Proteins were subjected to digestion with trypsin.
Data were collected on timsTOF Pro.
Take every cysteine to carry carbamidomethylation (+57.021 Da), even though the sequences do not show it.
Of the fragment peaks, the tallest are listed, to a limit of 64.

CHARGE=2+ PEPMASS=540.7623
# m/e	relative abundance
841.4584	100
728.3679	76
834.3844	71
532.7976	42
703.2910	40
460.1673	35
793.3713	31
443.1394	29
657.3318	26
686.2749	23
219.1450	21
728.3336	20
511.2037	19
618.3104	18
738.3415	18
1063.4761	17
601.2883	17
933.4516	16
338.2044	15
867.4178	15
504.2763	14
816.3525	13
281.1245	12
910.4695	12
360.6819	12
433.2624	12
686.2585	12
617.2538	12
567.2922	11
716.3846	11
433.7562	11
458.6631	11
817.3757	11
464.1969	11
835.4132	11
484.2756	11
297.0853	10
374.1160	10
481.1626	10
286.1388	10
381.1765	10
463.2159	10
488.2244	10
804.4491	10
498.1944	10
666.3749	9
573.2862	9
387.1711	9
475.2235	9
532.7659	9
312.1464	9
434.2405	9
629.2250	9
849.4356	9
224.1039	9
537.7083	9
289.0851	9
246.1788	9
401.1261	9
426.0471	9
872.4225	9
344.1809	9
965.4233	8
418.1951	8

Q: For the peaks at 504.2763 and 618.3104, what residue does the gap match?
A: Taking the difference yields 114.0341, in agreement with asparagine (N), residue mass 114.0429.

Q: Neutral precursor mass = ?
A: The calculation (m/z − 1.00728) × 2 returns 1079.510 Da.

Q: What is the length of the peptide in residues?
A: A total of 9 residues.

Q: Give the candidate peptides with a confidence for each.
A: FVSENEKDI
Match probability: 99%

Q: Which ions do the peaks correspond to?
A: a2 at 219.1450; b4 at 463.2159; b8^2 at 475.2235; y4 at 504.2763; y5-NH3 at 601.2883; y5 at 618.3104; b7-NH3 at 817.3757; b7 at 834.3844; y8 at 933.4516

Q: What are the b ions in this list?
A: b4, b7 and b8.

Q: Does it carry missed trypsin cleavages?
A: Yes: after K7 (1 in all).